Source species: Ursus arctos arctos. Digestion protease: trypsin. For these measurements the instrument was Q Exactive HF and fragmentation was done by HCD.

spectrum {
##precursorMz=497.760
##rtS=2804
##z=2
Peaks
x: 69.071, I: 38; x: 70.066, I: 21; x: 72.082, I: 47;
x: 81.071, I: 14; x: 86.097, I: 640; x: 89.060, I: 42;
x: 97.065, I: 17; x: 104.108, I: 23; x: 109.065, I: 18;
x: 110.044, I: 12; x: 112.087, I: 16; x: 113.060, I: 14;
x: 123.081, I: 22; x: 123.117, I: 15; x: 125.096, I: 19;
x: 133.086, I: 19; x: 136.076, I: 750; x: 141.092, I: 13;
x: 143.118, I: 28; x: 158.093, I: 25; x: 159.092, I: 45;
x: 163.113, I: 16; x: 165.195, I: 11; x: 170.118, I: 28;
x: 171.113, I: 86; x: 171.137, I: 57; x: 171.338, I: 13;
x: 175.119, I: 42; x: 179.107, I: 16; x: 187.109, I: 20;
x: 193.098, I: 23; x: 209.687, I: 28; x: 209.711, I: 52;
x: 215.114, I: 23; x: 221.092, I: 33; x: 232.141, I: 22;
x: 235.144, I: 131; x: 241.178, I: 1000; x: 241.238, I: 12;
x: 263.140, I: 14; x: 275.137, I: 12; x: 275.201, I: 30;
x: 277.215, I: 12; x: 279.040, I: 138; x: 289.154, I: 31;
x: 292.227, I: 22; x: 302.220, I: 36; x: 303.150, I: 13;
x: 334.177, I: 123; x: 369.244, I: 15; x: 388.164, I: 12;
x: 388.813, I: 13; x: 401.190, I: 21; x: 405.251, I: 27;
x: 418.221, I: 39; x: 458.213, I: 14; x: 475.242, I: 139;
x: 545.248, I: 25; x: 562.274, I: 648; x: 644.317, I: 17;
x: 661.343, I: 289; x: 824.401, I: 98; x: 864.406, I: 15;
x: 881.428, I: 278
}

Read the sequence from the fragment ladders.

For the precursor at m/z 497.760 in charge state 2+, the neutral mass is 993.505 Da.

y ladder from the C-terminus, baseline water + proton = 19.018:
y1 175.119: +156.101 = R
y2 232.141: +57.022 = G
y3 418.221: +186.080 = W
y4 475.242: +57.021 = G
y5 562.274: +87.032 = S
y6 661.343: +99.069 = V
y7 824.401: +163.058 = Y
y8 881.428: +57.027 = G
From: last y ion; to: whole peptide (MH+); difference: 113.08 = L/I

b series, read from the N-terminus, starting from a proton (1.007):
b2 171.113: +170.106 = possibly A + V, or G + L/I (order not shown)
b3 334.177: +163.064 = Y

This spectrum was matched to IGYVSGWGR, which has a computed mass of 993.503 Da. These steps cannot tell L from I.

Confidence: 99%
Annotated peaks: 136.076 is Y immonium; 562.274 is y5; 86.097 is L/I immonium; 661.343 is y6; 881.428 is y8; 475.242 is y4; 235.144 is int. YV-CO; 334.177 is b3; 824.401 is y7; 171.113 is b2; 72.082 is V immonium; 159.092 is W immonium; 175.119 is y1; 418.221 is y3; 221.092 is int. GY; 143.118 is a2; 158.093 is y1-NH3; 545.248 is y5-NH3; 215.114 is y2-NH3; 193.098 is int. GY-CO; 232.141 is y2; 401.190 is y3-NH3; 187.109 is int. VS; 644.317 is y6-NH3; 112.087 is R-NH3 immonium; 864.406 is y8-NH3; 263.140 is int. YV; 458.213 is y4-NH3; 388.164 is int. SGWG